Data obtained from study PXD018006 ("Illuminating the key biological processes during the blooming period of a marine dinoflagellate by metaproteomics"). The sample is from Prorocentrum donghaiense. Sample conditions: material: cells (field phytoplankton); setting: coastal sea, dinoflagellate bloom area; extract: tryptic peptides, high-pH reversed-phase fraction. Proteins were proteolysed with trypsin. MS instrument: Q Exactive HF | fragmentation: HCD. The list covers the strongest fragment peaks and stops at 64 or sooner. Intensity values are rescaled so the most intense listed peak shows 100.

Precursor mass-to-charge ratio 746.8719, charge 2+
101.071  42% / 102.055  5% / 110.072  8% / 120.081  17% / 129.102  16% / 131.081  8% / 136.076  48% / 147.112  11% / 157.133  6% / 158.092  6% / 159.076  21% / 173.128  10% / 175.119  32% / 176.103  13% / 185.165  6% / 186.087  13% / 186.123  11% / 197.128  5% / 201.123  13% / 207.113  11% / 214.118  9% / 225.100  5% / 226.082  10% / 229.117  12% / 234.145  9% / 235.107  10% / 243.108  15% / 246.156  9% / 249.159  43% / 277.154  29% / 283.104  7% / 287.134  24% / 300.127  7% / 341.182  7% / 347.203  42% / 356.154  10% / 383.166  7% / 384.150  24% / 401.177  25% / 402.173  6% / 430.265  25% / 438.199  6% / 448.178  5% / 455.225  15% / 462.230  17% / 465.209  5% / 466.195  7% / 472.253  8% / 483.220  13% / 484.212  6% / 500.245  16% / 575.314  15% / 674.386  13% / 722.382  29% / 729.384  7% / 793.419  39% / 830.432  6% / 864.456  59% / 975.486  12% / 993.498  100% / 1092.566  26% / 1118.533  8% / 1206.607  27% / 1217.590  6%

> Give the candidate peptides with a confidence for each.
  TGQNVEAAFLDTAR - 99%

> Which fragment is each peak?
993.498  y9
864.456  y8
347.203  y3
101.071  Q immonium
793.419  y7
175.119  y1
722.382  y6
1206.607  y11
1092.566  y10
401.177  b4
287.134  b3
384.150  b4-NH3
159.076  b2
462.230  y4
120.081  F immonium
500.245  b5
575.314  y5
243.108  int. QN
186.087  int. GQ
201.123  int. VE-CO
483.220  b5-NH3
229.117  int. VE
975.486  y9-H2O
186.123  int. NV-CO
214.118  int. NV
246.156  y2
472.253  a5
131.081  a2
300.127  int. GQN
383.166  b4-H2O
158.092  y1-NH3
102.055  E immonium

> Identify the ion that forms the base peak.
The peak at m/z 993.498 is the ion y9, which here means the last 9 residues (EAAFLDTAR), charge 1+.

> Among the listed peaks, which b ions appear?
b2, b3, b4 and b5.